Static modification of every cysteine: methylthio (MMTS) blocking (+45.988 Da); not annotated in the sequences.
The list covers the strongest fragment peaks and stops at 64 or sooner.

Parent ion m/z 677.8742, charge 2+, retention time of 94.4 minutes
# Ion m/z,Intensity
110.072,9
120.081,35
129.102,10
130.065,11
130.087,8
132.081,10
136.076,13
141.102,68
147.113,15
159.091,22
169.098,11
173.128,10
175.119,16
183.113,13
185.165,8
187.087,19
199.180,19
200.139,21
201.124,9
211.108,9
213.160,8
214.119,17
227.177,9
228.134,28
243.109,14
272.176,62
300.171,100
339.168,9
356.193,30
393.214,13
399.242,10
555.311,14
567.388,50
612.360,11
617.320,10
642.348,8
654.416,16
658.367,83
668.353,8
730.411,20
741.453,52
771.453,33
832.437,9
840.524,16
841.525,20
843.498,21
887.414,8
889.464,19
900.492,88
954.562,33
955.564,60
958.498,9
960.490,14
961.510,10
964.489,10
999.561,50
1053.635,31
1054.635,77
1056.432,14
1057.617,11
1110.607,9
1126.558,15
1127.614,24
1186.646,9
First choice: LNQVELPSWLR [90%]
Modified residues: none; Monoisotopic mass: 1353.7405 Da; Matched intensity: 28%; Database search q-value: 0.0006
Ions assigned:
175.119	y1
658.367	y5
771.453	y6
900.492	y7
999.561	y8
1127.614	y9
228.134	b2
356.193	b3
555.311	y9-H2O^2
211.108	b2-NH3
339.168	b3-NH3
200.139	a2
159.091	imm W

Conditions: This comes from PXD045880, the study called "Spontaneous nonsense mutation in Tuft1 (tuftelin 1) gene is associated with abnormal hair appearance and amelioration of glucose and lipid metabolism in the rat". The biological source of the sample is Rattus norvegicus. Conditions of this sample: strain: BXH6 recombinant inbred; material: liver; genotype: wild type. For digestion, trypsin was used. The instrument in this experiment was Orbitrap Exploris 480; ions were fragmented by HCD.